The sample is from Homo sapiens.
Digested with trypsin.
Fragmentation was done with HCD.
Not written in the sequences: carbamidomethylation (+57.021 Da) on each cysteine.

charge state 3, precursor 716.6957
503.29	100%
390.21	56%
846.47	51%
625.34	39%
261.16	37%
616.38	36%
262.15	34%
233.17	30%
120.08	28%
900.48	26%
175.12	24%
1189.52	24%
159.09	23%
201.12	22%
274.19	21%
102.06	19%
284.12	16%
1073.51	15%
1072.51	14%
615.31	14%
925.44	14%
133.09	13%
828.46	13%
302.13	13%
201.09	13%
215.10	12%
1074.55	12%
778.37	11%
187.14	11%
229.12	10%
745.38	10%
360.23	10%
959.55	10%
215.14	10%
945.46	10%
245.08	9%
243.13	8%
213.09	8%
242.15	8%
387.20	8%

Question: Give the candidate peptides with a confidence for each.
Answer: VN[Deamidated]SVSSGLAEEDLETLLQSR (prob. 0.99)

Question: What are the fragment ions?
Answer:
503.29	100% y4
390.21	56% y3
846.47	51% y7
625.34	39% n/a
261.16	37% n/a
616.38	36% y5
262.15	34% y2
233.17	30% n/a
120.08	28% n/a
900.48	26% n/a
175.12	24% y1
1189.52	24% b12
159.09	23% n/a
201.12	22% int DL-CO
274.19	21% n/a
102.06	19% Imm-E
284.12	16% b3-H2O
1073.51	15% n/a
1072.51	14% n/a
615.31	14% n/a
925.44	14% n/a
133.09	13% n/a
828.46	13% y7-H2O
302.13	13% b3
201.09	13% int AE
215.10	12% b2
1074.55	12% n/a
778.37	11% n/a
187.14	11% int TL-CO
229.12	10% int DL
745.38	10% b8
360.23	10% n/a
959.55	10% y8
215.14	10% int TL
945.46	10% b10
245.08	9% int ED
243.13	8% int LE
213.09	8% n/a
242.15	8% int LQ
387.20	8% n/a

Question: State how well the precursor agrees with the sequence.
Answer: The computed m/z is 716.6937; the error is therefore +2.7 ppm.

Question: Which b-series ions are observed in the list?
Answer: b2, b3, b8, b10 and b12.

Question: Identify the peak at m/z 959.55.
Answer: The annotation at m/z 959.55 is y8, which stands for the last 8 residues (LETLLQSR), charge 1+.

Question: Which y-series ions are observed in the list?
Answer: y1, y2, y3, y4, y5, y7 and y8.